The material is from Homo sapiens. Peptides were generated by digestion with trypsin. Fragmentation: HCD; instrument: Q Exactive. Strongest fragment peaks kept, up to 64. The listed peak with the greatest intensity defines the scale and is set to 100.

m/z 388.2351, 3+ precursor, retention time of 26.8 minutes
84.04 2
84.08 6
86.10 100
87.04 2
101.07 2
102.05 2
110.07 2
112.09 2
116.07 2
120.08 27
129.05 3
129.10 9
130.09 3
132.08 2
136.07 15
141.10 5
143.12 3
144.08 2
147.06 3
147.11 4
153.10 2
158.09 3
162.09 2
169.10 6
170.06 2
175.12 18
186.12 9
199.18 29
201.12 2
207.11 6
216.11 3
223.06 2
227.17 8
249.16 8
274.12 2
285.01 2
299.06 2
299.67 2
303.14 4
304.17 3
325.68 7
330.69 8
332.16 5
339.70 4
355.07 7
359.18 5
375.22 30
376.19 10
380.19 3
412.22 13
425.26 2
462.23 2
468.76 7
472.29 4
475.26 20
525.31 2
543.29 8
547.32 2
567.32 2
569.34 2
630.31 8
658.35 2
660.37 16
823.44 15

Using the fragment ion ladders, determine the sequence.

A neutral mass of 1161.683 Da follows from the precursor at m/z 388.2351 with charge 3+.

Beginning at water plus a proton (19.018), read the y ions from the C-terminus:
y1 175.12: +156.10 = R
y3 376.19: +201.07 = a gap (could be N + S, in either order)
y4 475.26: +99.07 = V
y5 660.37: +185.11 = K(+57.02)
y6 823.44: +163.07 = Y
Gap from the last y ion to MH+: 339.25 = a gap, not read here

Sequence with mass gaps: <gap 339.25>YK[+57.0215]V<gap 201.07>R.

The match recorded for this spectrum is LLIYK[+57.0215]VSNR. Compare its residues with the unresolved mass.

339.25 Da is LLI, whose residues add up to 339.252.
201.07 Da is SN, whose residues add up to 201.075.
Peptide mass: 1161.687 Da (calculated).

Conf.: very likely, 90%
Marked peaks: 86.10 imm(L/I); 112.09 imm(R-NH3); 136.07 imm(Y); 158.09 y1-NH3+; 175.12 y1+; 199.18 a2+; 227.17 b2+; 330.69 y5++; 376.19 y3+; 412.22 y6++; 468.76 y7++; 475.26 y4+; 525.31 y8++; 660.37 y5+; 823.44 y6+